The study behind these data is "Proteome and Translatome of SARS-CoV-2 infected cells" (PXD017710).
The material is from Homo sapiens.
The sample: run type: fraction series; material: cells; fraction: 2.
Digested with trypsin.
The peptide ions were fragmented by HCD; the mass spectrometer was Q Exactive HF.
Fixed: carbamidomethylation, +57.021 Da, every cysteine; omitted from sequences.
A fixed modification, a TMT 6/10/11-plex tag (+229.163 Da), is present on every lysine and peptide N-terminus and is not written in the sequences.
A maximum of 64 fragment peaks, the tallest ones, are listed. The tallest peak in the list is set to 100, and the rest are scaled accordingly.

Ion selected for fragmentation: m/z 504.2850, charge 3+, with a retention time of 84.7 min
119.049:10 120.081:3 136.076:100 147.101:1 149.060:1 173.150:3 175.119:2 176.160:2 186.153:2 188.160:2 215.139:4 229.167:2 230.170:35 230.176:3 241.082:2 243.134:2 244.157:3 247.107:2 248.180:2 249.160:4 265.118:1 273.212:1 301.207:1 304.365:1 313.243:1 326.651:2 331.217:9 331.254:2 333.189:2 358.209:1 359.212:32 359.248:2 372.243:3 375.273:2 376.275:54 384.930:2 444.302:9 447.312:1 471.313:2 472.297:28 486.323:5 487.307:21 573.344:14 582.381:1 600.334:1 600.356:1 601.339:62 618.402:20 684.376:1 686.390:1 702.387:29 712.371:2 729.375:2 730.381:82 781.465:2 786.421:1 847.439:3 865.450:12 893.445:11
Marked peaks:
376.275  y1
618.402  y3
781.465  y4
359.212  b1
472.297  b2
601.339  b3
730.381  b4
893.445  b5
359.248  y1-NH3
487.307  y2-H2O
244.157  y2-H2O 2+
712.371  b4-H2O
331.217  a1
444.302  a2
573.344  a3
702.387  a4
865.450  a5
215.139  int(LE-CO)
243.134  int(LE)
136.076  imm Y
230.170  whole tag
Suggested sequence: ELEEYLEK
Confidence in the match: firm, 99%
Monoisotopic mass: 1509.8332 Da; Matched intensity: 87%; Cleavages seen: 6 of 7; Protein: Cleavage and polyadenylation specificity factor subunit 2 (CPSF2, Q9P2I0); Measured neutral mass: 1509.833 Da